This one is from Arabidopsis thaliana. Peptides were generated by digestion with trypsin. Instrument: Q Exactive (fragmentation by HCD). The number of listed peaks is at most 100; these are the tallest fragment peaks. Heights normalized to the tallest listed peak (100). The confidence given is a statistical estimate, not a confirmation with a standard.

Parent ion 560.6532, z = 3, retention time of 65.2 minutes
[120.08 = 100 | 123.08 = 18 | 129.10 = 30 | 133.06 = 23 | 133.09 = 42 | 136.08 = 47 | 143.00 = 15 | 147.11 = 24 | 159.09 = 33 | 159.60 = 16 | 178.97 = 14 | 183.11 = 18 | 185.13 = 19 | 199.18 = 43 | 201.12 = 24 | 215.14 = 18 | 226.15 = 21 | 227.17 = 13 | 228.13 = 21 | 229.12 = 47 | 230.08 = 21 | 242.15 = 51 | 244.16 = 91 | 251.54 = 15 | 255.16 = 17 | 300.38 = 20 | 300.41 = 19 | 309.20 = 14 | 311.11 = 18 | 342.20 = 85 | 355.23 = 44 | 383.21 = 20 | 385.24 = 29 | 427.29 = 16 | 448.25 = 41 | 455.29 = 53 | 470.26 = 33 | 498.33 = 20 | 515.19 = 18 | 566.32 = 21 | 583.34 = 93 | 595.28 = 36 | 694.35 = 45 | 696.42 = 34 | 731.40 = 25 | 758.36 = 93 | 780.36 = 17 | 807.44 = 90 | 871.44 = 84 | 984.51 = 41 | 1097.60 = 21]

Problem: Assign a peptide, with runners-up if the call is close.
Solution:
1. IDLIQIIIYM(ox)GFPK (99%)

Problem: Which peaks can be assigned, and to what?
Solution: 147.11 y1 | 244.16 y2 | 448.25 y4 | 595.28 y5 | 758.36 y6 | 871.44 y7 | 984.51 y8 | 1097.60 y9 | 229.12 b2 | 342.20 b3 | 455.29 b4 | 583.34 b5 | 696.42 b6 | 129.10 y1-H2O | 226.15 y2-H2O | 807.44 y7-CH4SO | 566.32 b5-NH3 | 201.12 a2 | 427.29 a4 | 199.18 internal LI-CO | 227.17 internal LI | 242.15 internal IQ | 311.11 internal YM(ox) | 355.23 internal LIQ | 470.26 internal DLIQ | 515.19 internal YM(ox)GF | 120.08 Imm-F | 136.08 Imm-Y